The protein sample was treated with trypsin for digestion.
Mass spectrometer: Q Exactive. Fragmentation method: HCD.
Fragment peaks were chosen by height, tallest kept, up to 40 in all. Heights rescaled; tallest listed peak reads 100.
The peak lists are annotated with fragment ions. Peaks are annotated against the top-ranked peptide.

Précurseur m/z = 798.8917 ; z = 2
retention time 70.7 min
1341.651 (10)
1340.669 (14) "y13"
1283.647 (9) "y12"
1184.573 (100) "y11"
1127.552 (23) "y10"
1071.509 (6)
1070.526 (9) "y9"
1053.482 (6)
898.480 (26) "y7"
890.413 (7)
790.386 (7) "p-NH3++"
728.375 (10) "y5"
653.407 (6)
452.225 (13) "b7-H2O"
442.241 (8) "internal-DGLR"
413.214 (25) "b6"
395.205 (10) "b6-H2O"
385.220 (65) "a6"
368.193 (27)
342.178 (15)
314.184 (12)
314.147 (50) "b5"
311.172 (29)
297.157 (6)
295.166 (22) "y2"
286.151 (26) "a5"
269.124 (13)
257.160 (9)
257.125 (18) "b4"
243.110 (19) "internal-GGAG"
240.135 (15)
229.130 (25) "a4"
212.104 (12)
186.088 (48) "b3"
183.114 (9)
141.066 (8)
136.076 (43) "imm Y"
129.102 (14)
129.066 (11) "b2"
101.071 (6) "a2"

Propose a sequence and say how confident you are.
AGGAGVGGGDGLRNYYL
Match confidence: firm
Other possibilities: none

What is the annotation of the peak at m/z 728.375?
At m/z 728.375 the ion is y5, which denotes the last 5 residues (RNYYL), charge 1+.

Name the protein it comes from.
AAA+ ATPase domain-containing protein (AXG93_1923s1250, A0A176VCD4), residues 141 to 157; the same sequence is also encoded elsewhere (other genes: 1).

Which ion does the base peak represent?
The signal at m/z 1184.573 corresponds to y11, namely the last 11 residues (GGGDGLRNYYL), charge 1+.

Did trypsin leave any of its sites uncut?
Yes; the enzyme missed 1, after R13.